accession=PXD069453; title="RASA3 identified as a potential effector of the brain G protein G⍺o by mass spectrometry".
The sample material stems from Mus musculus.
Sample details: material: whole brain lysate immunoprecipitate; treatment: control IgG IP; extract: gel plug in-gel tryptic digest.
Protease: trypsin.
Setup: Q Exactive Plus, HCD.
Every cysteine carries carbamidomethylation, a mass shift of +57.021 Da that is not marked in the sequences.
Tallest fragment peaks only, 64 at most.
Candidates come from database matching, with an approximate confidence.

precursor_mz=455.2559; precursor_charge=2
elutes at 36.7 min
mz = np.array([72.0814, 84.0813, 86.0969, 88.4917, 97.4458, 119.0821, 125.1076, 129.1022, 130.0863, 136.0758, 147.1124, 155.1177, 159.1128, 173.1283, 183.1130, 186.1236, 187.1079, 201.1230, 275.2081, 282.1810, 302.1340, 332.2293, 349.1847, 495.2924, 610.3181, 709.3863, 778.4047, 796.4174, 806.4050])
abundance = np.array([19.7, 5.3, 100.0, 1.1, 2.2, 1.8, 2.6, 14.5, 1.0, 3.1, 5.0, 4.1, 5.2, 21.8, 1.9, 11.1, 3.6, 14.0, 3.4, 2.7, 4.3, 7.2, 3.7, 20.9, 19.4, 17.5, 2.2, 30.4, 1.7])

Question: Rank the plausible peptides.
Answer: LSVDYGKK, firm

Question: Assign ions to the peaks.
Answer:
147.11 y1
275.21 y2
332.23 y3
495.29 y4
610.32 y5
709.39 y6
796.42 y7
201.12 b2
129.10 y1-H2O
130.09 y1-NH3
778.40 y7-H2O
183.11 b2-H2O
282.18 b3-H2O
173.13 a2
159.11 int(SV-CO)
186.12 int(GK)
187.11 int(SV)
302.13 int(SVD)
349.18 int(YGK)
72.08 V immonium
84.08 K-NH3 immonium
86.10 L/I immonium
136.08 Y immonium

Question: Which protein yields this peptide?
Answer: Tubulin alpha-1A chain (Tuba1a, P68369), residues 157 to 164; it is shared, with other genes numbering 5.